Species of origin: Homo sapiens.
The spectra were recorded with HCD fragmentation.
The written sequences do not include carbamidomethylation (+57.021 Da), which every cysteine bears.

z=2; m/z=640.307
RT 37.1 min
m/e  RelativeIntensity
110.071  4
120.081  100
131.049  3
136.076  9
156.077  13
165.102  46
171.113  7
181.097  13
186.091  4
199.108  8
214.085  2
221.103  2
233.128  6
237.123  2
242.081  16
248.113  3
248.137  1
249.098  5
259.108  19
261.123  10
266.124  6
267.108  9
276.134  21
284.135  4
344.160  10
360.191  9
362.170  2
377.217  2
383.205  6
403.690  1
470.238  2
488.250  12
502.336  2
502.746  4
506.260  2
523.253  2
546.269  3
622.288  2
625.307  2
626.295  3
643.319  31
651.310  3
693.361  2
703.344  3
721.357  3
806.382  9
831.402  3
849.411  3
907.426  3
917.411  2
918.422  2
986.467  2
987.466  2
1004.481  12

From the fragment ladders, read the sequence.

The precursor, m/z 640.307 with charge state 2+, has neutral mass 1278.599 Da.

y series, reading in from the C-terminus, initial value water plus a proton (19.018):
y1 156.077: +137.059 = H
y2 284.135: +128.058 = Q
y3 383.205: +99.070 = V
y4 546.269: +163.064 = Y
y5 643.319: +97.050 = P
y6 806.382: +163.063 = Y
y7 907.426: +101.044 = T
y8 1004.481: +97.055 = P
MH+ minus the last y ion: 275.13 = a gap (could be F + Q, or K + M(+15.99), in either order)

Result: {275.13}PTYPYVQH, incomplete where a mass is shown.

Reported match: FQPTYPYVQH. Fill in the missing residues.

275.13 Da is FQ, whose residues add up to 275.127.
Whole peptide: calculated 1278.603 Da, measured 1278.599.

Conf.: high, 99%
Peak identities:
m/z 156.077: y1
m/z 284.135: y2
m/z 383.205: y3
m/z 546.269: y4
m/z 643.319: y5
m/z 806.382: y6
m/z 403.690: y6^2
m/z 907.426: y7
m/z 1004.481: y8
m/z 502.746: y8^2
m/z 276.134: b2
m/z 266.124: y2-18
m/z 267.108: y2-17
m/z 626.295: y5-17
m/z 986.467: y8-18
m/z 259.108: b2-17
m/z 248.137: a2
m/z 171.113: PT-28 internal
m/z 181.097: PT-18 internal
m/z 199.108: PT internal
m/z 233.128: YP-28 internal
m/z 261.123: YP internal
m/z 344.160: PTY-18 internal
m/z 360.191: PYV internal
m/z 362.170: PTY internal
m/z 488.250: PYVQ internal
m/z 523.253: YPYV internal
m/z 622.288: PTYPY internal
m/z 721.357: PTYPYV internal
m/z 110.071: imm. H
m/z 120.081: imm. F
m/z 136.076: imm. Y
m/z 987.466: y8-18 isotope